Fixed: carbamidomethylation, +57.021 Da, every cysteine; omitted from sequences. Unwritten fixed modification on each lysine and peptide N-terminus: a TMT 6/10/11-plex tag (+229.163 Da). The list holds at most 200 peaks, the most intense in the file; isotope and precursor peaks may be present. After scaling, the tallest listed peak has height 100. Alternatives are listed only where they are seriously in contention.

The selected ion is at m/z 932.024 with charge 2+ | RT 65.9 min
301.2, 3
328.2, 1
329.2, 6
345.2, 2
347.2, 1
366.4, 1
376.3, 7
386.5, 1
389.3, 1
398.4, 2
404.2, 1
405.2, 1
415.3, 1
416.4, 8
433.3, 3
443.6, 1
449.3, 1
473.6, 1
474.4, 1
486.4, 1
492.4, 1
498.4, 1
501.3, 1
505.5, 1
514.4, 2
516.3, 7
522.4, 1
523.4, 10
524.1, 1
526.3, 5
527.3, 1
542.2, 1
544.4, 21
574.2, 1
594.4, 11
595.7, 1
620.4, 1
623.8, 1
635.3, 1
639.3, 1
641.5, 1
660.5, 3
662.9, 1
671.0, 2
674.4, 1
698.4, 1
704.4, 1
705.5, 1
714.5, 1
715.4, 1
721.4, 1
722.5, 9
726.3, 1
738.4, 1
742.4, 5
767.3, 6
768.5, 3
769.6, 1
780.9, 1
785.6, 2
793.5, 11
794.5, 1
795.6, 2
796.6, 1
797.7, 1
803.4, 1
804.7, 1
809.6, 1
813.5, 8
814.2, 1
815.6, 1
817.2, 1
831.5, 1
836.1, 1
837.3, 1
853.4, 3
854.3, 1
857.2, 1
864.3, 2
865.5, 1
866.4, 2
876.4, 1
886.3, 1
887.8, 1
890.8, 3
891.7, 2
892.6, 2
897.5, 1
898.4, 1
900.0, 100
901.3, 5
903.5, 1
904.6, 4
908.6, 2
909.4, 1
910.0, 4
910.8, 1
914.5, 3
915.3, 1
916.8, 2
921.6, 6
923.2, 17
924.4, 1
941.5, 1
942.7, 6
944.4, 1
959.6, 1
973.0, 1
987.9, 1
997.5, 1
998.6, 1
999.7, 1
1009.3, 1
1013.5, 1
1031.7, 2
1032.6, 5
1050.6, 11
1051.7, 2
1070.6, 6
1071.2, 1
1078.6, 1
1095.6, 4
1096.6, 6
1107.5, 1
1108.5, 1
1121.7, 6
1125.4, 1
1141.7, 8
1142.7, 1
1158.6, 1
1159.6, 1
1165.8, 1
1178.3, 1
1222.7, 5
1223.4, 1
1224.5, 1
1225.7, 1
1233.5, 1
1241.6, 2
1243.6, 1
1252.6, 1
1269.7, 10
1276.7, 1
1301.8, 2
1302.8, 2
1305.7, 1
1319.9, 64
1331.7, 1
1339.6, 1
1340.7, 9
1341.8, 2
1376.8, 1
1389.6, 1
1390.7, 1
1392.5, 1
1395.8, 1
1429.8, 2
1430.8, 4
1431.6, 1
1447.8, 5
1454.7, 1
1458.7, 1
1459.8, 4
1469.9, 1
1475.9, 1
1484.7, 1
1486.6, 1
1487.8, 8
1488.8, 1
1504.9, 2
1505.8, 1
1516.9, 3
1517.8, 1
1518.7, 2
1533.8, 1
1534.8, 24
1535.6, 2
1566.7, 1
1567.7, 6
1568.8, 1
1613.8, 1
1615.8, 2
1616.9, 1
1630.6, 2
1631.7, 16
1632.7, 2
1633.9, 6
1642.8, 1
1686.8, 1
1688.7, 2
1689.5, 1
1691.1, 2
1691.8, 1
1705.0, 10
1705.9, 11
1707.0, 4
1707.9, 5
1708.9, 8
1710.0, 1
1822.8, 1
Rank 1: VSQPTAEQAQAFK - 0.99
Formula: C77[13C]8H137N19[15N]2O25; Monoisotopic mass: 1862.0304 Da; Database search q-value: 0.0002; Taxon: Homo sapiens; Residues whose order the peaks leave open: none
Peak identities:
- y1+, 376.3
- y2+, 523.4
- y3+, 594.4
- y4+, 722.5
- y5+, 793.5
- y6+, 921.6
- y7+, 1050.6
- y8+, 1121.7
- y9+, 1222.7
- y10+, 1319.9
- y10++, 660.5
- y11+, 1447.8
- y12+, 1534.8
- b1+, 329.2
- b2+, 416.4
- b3+, 544.4
- b5+, 742.4
- b6+, 813.5
- b7+, 942.7
- b8+, 1070.6
- b9+, 1141.7
- b10+, 1269.7
- b11+, 1340.7
- b12+, 1487.8
- y6-NH3+, 904.6
- y7-H2O+, 1032.6
- y10-H2O+, 1301.8
- y11-NH3+, 1430.8
- y12-H2O+, 1516.9
- a1+, 301.2
- a3+, 516.3
- a7+, 914.5
- a12+, 1459.8
- prec-H2O++, 923.2
- y5+ iso1, 794.5
- y7+ iso1, 1051.7
- b9+ iso1, 1142.7
- b11+ iso1, 1341.8
- b12+ iso1, 1488.8
- y12-H2O+ iso1, 1517.8

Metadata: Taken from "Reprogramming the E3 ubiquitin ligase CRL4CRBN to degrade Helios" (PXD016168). The material is from Homo sapiens. The study develops small-molecule molecular glues that reprogram the CRL4-CRBN E3 ligase to degrade the Treg transcription factor Helios. Global proteomics in Jurkat cells treated with DMSO (triplicate) or 1 µM of compound ALV1 or ALV2 for 4 hours assesses degradation selectivity, with all conditions multiplexed in one TMT 11-plex pool analysed as 24 fractions. Conditions of this sample: run type: fraction series; strain: Jurkat; material: cells; health: T-cell acute lymphoblastic leukemia cell line; time: 4 hours; tmt channels: vehicle (DMSO) x3, ALV1 1 µM, ALV2 1 µM; fraction: 22. Protein digestion was performed with trypsin. Data were collected with CID fragmentation on Orbitrap Fusion Lumos. MS2 resolution: low (0.5 m/z tolerance).